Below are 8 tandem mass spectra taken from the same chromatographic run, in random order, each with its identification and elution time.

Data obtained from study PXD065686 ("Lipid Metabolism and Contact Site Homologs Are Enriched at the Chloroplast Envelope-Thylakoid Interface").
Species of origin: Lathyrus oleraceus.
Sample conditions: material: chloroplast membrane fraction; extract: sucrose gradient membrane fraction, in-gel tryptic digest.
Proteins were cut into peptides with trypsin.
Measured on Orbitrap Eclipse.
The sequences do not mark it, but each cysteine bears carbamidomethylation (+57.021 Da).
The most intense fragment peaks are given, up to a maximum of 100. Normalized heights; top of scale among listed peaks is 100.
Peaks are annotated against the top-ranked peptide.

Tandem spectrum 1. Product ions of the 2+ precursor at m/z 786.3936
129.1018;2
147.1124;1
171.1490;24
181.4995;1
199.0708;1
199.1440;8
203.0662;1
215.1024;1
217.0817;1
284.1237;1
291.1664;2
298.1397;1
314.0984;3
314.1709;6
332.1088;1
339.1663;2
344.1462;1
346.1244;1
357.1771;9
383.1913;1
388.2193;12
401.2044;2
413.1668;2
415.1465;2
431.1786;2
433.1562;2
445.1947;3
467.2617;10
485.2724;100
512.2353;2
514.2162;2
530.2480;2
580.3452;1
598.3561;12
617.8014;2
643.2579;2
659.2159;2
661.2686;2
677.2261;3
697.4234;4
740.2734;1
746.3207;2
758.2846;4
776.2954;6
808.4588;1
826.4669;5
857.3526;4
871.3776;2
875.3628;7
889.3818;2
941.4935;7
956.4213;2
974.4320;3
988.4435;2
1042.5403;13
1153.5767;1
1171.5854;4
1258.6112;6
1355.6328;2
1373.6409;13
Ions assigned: [(147.1124, "y1 +K"), (291.1664, "y3 +GS"), (388.2193, "y4 +P"), (485.2724, "y5 +P"), (598.3561, "y6 +L"), (697.4234, "y7 +V"), (826.4669, "y8 +E"), (941.4935, "y9 +D"), (1042.5403, "y10 +T"), (1171.5854, "y11 +E"), (1258.6112, "y12 +S"), (1373.6409, "y13 +D"), (199.1440, "b2 +VV"), (314.1709, "b3 +D"), (401.2044, "b4 +S"), (530.2480, "b5 +E"), (746.3207, "b7 +TD"), (875.3628, "b8 +E"), (974.4320, "b9 +V"), (129.1018, "y1-H2O"), (467.2617, "y5-H2O"), (580.3452, "y6-H2O"), (808.4588, "y8-H2O"), (1153.5767, "y11-H2O"), (1355.6328, "y13-H2O"), (383.1913, "b4-H2O"), (512.2353, "b5-H2O"), (857.3526, "b8-H2O"), (956.4213, "b9-H2O"), (171.1490, "a2"), (199.0708, "internal SE-H2O"), (203.0662, "internal DS"), (215.1024, "internal VD"), (217.0817, "internal SE"), (314.0984, "internal DSE-H2O"), (332.1088, "internal DSE"), (339.1663, "internal PPGS"), (344.1462, "internal DEV"), (346.1244, "internal ETD"), (431.1786, "internal VDSE"), (433.1562, "internal DSET"), (445.1947, "internal TDEV")]
Putative peptide: VVDSETDEVLPPGSK
Match confidence: 0.99
Eluted at 43.6 min

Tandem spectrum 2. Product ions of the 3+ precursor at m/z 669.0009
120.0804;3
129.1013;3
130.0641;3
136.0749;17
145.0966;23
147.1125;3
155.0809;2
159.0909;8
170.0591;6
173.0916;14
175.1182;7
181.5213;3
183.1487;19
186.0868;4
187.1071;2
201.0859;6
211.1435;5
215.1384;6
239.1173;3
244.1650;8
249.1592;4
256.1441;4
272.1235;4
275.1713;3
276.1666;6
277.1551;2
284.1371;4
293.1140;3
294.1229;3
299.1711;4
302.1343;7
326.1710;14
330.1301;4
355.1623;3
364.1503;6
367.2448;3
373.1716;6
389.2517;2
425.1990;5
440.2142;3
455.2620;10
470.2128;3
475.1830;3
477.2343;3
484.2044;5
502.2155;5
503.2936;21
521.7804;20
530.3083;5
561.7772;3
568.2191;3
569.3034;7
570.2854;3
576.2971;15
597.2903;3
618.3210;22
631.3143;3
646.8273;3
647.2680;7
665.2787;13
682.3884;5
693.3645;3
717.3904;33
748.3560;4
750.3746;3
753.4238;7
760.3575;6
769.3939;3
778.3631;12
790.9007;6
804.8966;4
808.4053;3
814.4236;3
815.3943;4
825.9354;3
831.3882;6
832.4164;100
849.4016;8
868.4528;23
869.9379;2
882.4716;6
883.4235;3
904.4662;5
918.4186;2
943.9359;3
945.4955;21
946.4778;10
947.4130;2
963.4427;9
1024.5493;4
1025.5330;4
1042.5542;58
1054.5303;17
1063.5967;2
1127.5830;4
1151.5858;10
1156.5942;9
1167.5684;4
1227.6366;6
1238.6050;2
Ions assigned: [(175.1182, "y1 +R"), (276.1666, "y2 +T"), (389.2517, "y3 +L"), (503.2936, "y4 +N"), (618.3210, "y5 +D"), (717.3904, "y6 +V"), (832.4164, "y7 +D"), (945.4955, "y8 +L"), (1042.5542, "y9 +P"), (521.7804, "y9(2+)"), (1156.5942, "y10 +N"), (1227.6366, "y11 +A"), (173.0916, "b2 +TA"), (302.1343, "b3 +E"), (373.1716, "b4 +A"), (502.2155, "b5 +E"), (665.2787, "b6 +Y"), (778.3631, "b7 +L"), (849.4016, "b8 +A"), (963.4427, "b9 +N"), (815.3943, "y7-NH3"), (1024.5493, "y9-H2O"), (1025.5330, "y9-NH3"), (570.2854, "y10-NH3(2+)"), (808.4053, "y14-NH3(2+)"), (155.0809, "b2-H2O"), (355.1623, "b4-H2O"), (484.2044, "b5-H2O"), (647.2680, "b6-H2O"), (760.3575, "b7-H2O"), (831.3882, "b8-H2O"), (145.0966, "a2"), (183.1487, "internal PL-CO"), (186.0868, "internal AN"), (201.0859, "internal AE"), (211.1435, "internal PL"), (215.1384, "internal LT"), (249.1592, "internal YL-CO"), (272.1235, "internal AEA"), (277.1551, "internal YL"), (293.1140, "internal EY"), (299.1711, "internal LAN"), (326.1710, "internal PLD"), (330.1301, "internal EAE"), (364.1503, "internal AEY"), (440.2142, "internal NPLD"), (477.2343, "internal AEYL"), (136.0749, "immonium Y")]
Putative peptide: TAEAEYLANPLDVDNLTR
Match confidence: 0.99
Another precursor seems to contribute: WPWDALNPNPK (2+), giving y1 147.1125, y2 244.1650, b2 284.1371, y4 455.2620, y5 569.3034, y6 682.3884, y7 753.4238, y8 868.4528, y9 1054.5303, y10 1151.5858
Eluted at 87.2 min

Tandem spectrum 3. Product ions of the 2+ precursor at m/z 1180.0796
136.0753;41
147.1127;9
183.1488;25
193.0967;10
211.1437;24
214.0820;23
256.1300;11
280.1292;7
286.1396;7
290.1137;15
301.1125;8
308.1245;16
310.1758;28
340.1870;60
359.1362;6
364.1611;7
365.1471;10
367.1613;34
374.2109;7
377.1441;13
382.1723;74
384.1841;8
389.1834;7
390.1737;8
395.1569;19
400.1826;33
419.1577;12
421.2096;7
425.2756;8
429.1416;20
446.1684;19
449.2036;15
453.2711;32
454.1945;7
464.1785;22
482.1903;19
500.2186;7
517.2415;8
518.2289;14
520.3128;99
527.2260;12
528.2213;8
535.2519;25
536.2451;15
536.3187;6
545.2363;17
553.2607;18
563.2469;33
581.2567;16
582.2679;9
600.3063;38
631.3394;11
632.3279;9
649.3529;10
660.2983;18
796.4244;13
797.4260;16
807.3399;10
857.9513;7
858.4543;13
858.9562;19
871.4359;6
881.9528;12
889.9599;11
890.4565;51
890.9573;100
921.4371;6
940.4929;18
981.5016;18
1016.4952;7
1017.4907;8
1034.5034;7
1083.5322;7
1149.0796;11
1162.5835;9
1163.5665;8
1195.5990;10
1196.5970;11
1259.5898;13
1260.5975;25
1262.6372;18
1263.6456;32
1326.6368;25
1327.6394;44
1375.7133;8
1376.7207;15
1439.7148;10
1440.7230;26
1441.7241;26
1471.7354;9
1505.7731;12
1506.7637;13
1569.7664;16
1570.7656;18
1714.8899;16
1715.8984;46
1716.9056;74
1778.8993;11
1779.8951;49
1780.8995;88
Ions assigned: [(147.1127, "y1 +K"), (310.1758, "y2 +Y"), (520.3128, "y4 +PL"), (649.3529, "y5 +E"), (796.4244, "y6 +F"), (981.5016, "y8 +GQ"), (1326.6368, "y11 +M[Oxidation]PT"), (1439.7148, "y12 +I"), (1778.8993, "y15 +PLE"), (889.9599, "y15(2+)"), (395.1569, "b4"), (482.1903, "b5 +S"), (581.2567, "b6 +V"), (631.3394, "y5-H2O"), (632.3279, "y5-NH3"), (1162.5835, "y10-NH3"), (1262.6372, "y11-CH4SO"), (857.9513, "y15-CH4SO(2+)"), (214.0820, "b3-H2O"), (377.1441, "b4-H2O"), (464.1785, "b5-H2O"), (563.2469, "b6-H2O"), (660.2983, "b7-H2O"), (1259.5898, "b12-H2O"), (367.1613, "a4"), (454.1945, "a5"), (553.2607, "a6"), (256.1300, "internal PTG"), (290.1137, "internal SGY-H2O"), (308.1245, "internal SGY"), (340.1870, "internal PLE"), (453.2711, "internal PLEI"), (600.3063, "internal PLEIM[Oxidation]"), (136.0753, "immonium Y"), (858.4543, "y15-CH4SO(2+) M+1"), (858.9562, "y15-CH4SO(2+) M+2")]
Putative peptide: SSGYSVPLEIM[Oxidation]PTGQFEPLYK
Match confidence: 0.99
Eluted at 92.8 min

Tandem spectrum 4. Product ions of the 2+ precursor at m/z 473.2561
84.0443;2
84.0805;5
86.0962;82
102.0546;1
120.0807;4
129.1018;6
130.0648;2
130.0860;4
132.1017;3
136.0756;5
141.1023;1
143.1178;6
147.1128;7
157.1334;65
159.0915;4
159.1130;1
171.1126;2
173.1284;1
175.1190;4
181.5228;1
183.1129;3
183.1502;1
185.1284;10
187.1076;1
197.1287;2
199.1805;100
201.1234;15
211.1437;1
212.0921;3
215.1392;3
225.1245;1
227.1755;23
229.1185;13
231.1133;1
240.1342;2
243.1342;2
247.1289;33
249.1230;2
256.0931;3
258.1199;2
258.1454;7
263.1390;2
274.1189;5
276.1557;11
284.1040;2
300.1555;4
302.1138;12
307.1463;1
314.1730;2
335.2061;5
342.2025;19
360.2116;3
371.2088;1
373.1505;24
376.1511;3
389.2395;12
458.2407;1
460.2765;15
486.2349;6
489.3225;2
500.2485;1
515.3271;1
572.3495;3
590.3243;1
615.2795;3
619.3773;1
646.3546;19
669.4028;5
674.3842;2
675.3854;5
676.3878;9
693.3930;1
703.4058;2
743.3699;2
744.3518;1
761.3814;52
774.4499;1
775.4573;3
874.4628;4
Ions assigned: [(147.1128, "y1 +K"), (276.1557, "y2 +E"), (389.2395, "y3 +L"), (460.2765, "y4 +A"), (646.3546, "y5 +W"), (761.3814, "y6 +D"), (874.4628, "y7 +L"), (185.1284, "b2 +AL"), (300.1555, "b3 +D"), (486.2349, "b4 +W"), (129.1018, "y1-H2O"), (130.0860, "y1-NH3"), (258.1454, "y2-H2O"), (743.3699, "y6-H2O"), (744.3518, "y6-NH3"), (157.1334, "a2"), (458.2407, "a4"), (201.1234, "internal LD-CO"), (215.1392, "internal LE-CO"), (225.1245, "internal LE-H2O"), (229.1185, "internal LD"), (243.1342, "internal LE"), (274.1189, "internal DW-CO"), (302.1138, "internal DW"), (314.1730, "internal ALE"), (371.2088, "internal WAL"), (373.1505, "internal DWA"), (500.2485, "internal WALE"), (84.0443, "immonium E-H2O"), (84.0805, "immonium K-NH3"), (86.0962, "immonium L/I"), (102.0546, "immonium E"), (159.0915, "immonium W")]
Putative peptide: ALDWALEK
Match confidence: 0.99
Eluted at 59.6 min

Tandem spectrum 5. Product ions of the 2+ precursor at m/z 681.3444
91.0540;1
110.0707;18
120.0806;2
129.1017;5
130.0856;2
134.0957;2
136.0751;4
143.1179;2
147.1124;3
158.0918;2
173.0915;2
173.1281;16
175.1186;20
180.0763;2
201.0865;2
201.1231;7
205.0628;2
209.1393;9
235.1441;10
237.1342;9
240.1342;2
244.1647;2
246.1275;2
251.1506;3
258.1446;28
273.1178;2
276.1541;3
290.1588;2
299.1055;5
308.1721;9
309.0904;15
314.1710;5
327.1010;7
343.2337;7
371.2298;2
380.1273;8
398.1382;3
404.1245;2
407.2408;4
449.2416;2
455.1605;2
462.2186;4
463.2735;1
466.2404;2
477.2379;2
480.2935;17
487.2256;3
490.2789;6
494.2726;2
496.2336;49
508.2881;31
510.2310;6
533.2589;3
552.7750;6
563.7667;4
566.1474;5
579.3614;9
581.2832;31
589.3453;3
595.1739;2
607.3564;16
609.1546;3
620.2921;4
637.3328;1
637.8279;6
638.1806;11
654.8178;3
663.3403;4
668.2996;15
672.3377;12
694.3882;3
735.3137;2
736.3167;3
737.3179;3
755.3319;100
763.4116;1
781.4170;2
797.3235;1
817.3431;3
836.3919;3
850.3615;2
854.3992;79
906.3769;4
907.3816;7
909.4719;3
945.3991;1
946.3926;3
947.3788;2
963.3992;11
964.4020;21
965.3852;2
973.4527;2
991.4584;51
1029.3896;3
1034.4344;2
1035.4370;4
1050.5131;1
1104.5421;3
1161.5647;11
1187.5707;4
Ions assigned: [(175.1186, "y1 +R"), (510.2310, "y4 +GYD"), (668.2996, "y6 +SA"), (755.3319, "y7 +S"), (854.3992, "y8 +V"), (991.4584, "y9 +H"), (496.2336, "y9(2+)"), (1104.5421, "y10 +L"), (552.7750, "y10(2+)"), (1161.5647, "y11 +G"), (581.2832, "y11(2+)"), (637.8279, "y12(2+) +L"), (201.1231, "b2 +SL"), (258.1446, "b3 +G"), (371.2298, "b4 +L"), (508.2881, "b5 +H"), (607.3564, "b6 +V"), (694.3882, "b7 +S"), (781.4170, "b8 +S"), (909.4719, "b10 +AG"), (1187.5707, "b12 +YD"), (158.0918, "y1-NH3"), (273.1178, "y2-NH3"), (737.3179, "y7-H2O"), (836.3919, "y8-H2O"), (973.4527, "y9-H2O"), (487.2256, "y9-H2O(2+)"), (240.1342, "b3-H2O"), (490.2789, "b5-H2O"), (589.3453, "b6-H2O"), (763.4116, "b8-H2O"), (173.1281, "a2"), (343.2337, "a4"), (480.2935, "a5"), (579.3614, "a6"), (672.3377, "precursor-H2O(2+)"), (209.1393, "internal HV-CO"), (237.1342, "internal HV"), (251.1506, "internal LH"), (308.1721, "internal GLH"), (407.2408, "internal GLHV"), (110.0707, "immonium H"), (136.0751, "immonium Y")]
Putative peptide: SLGLHVSSAGYDR
Match confidence: 0.99
Eluted at 39.0 min

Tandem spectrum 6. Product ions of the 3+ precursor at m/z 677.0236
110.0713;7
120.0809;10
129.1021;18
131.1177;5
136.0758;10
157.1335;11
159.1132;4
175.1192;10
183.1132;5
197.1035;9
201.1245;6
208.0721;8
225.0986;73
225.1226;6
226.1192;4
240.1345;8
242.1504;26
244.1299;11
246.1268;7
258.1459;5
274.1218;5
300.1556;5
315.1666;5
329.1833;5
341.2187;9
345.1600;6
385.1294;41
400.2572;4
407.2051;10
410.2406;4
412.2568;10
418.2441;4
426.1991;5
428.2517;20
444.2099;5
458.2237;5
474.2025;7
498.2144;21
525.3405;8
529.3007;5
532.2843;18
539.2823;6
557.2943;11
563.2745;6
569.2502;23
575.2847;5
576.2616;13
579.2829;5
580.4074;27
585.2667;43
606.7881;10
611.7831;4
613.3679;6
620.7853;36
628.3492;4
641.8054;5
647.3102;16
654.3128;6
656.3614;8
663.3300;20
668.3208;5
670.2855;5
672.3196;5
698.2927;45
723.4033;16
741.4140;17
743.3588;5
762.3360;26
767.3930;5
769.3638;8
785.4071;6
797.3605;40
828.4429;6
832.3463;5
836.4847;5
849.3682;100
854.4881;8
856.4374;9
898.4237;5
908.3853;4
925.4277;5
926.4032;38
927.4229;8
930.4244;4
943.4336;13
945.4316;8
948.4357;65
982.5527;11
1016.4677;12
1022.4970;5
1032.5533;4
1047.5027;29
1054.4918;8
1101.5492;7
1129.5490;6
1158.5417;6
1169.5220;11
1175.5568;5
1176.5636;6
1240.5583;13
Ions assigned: [(175.1192, "y1 +R"), (418.2441, "y4 +GSV"), (532.2843, "y5 +N"), (647.3102, "y6 +D"), (762.3360, "y7 +D"), (849.3682, "y8 +S"), (948.4357, "y9 +V"), (1047.5027, "y10 +V"), (1175.5568, "y11 +Q"), (242.1504, "b2 +LQ"), (341.2187, "b3 +V"), (412.2568, "b4 +A"), (525.3405, "b5 +I"), (741.4140, "b7 +ES"), (854.4881, "b8 +L"), (982.5527, "b9 +Q"), (832.3463, "y8-NH3"), (930.4244, "y9-H2O"), (1158.5417, "y11-NH3"), (579.2829, "y11-H2O(2+)"), (225.1226, "b2-NH3"), (723.4033, "b7-H2O"), (836.4847, "b8-H2O"), (226.1192, "internal GSV-H2O"), (244.1299, "internal GSV"), (329.1833, "internal SLQ"), (428.2517, "internal SLQV"), (458.2237, "internal ESLQ"), (1176.5636, "y11 M+1")]
Putative peptide: LQVAIESLQVVSDDNGSVR
Match confidence: 0.99
Eluted at 82.3 min

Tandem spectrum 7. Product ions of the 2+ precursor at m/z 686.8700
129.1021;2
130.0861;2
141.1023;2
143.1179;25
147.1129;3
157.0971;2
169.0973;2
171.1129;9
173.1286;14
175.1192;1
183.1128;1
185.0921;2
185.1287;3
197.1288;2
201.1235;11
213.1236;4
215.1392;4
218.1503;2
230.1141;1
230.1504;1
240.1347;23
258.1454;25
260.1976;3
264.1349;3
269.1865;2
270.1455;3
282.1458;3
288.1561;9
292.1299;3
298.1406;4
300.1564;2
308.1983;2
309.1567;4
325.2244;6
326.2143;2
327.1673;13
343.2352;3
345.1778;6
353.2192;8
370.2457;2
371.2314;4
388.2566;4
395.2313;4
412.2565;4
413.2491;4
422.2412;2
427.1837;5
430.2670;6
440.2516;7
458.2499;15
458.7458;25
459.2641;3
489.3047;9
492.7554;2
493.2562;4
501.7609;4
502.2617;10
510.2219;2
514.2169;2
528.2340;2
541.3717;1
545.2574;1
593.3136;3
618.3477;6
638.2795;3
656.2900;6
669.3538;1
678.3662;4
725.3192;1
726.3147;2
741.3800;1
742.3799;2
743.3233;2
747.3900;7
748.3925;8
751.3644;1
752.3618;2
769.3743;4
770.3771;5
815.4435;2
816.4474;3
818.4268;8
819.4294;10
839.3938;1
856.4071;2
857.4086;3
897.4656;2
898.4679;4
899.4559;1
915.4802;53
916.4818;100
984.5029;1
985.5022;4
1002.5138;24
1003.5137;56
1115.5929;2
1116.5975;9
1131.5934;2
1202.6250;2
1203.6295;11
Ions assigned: [(147.1129, "y1 +K"), (260.1976, "y2 +L"), (388.2566, "y3 +Q"), (489.3047, "y4 +T"), (618.3477, "y5 +E"), (747.3900, "y6 +E"), (818.4268, "y7 +A"), (915.4802, "y8 +P"), (1002.5138, "y9 +S"), (501.7609, "y9(2+)"), (1115.5929, "y10 +L"), (1202.6250, "y11 +S"), (171.1129, "b2 +GL"), (258.1454, "b3 +S"), (371.2314, "b4 +L"), (129.1021, "y1-H2O"), (130.0861, "y1-NH3"), (370.2457, "y3-H2O"), (897.4656, "y8-H2O"), (984.5029, "y9-H2O"), (492.7554, "y9-H2O(2+)"), (240.1347, "b3-H2O"), (353.2192, "b4-H2O"), (440.2516, "b5-H2O"), (143.1179, "a2"), (230.1504, "a3"), (343.2352, "a4"), (270.1455, "internal SLS-H2O"), (288.1561, "internal SLS"), (298.1406, "internal PAE"), (427.1837, "internal PAEE"), (528.2340, "internal PAEET"), (656.2900, "internal PAEETQ")]
Putative peptide: GLSLSPAEETQLK
Match confidence: 0.99
Eluted at 57.8 min

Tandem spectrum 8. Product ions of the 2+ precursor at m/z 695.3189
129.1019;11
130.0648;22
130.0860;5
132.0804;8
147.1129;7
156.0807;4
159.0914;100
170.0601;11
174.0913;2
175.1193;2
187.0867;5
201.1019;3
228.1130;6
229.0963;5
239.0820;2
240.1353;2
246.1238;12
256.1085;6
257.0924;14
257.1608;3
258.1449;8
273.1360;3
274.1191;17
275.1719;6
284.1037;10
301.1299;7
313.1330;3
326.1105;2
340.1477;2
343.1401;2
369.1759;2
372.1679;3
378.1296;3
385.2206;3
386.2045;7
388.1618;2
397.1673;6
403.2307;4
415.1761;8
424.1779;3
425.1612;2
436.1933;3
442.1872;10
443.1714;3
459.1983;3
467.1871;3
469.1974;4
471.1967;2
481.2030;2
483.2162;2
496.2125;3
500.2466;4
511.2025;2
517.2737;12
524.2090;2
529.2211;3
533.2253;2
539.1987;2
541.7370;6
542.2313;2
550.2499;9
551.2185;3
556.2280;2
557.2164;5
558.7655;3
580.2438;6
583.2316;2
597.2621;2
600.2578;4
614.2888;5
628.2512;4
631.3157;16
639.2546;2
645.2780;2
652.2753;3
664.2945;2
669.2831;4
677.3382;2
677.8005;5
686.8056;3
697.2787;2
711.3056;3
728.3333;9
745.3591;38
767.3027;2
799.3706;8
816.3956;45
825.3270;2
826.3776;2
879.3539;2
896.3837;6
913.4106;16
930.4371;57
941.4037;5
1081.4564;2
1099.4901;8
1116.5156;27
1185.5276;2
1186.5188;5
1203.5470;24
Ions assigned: [(147.1129, "y1 +K"), (275.1719, "y2 +Q"), (403.2307, "y3 +Q"), (517.2737, "y4 +N"), (631.3157, "y5 +N"), (745.3591, "y6 +N"), (816.3956, "y7 +A"), (930.4371, "y8 +N"), (1116.5156, "y9 +W"), (558.7655, "y9(2+)"), (1203.5470, "y10 +S"), (274.1191, "b2 +WS"), (645.2780, "b5 +WNA"), (129.1019, "y1-H2O"), (130.0860, "y1-NH3"), (257.1608, "y2-H2O"), (258.1449, "y2-NH3"), (385.2206, "y3-H2O"), (386.2045, "y3-NH3"), (500.2466, "y4-NH3"), (614.2888, "y5-NH3"), (728.3333, "y6-NH3"), (799.3706, "y7-NH3"), (913.4106, "y8-NH3"), (1099.4901, "y9-NH3"), (550.2499, "y9-NH3(2+)"), (1186.5188, "y10-NH3"), (256.1085, "b2-H2O"), (442.1872, "b3-H2O"), (556.2280, "b4-H2O"), (557.2164, "b4-NH3"), (628.2512, "b5-NH3"), (246.1238, "a2"), (686.8056, "precursor-NH3(2+)"), (273.1360, "internal WN-CO"), (301.1299, "internal WN"), (372.1679, "internal WNA"), (388.1618, "internal SWN"), (459.1983, "internal SWNA"), (471.1967, "internal NNNQ"), (159.0914, "immonium W")]
Putative peptide: WSWNANNNQQK
Match confidence: 0.99
Eluted at 35.0 min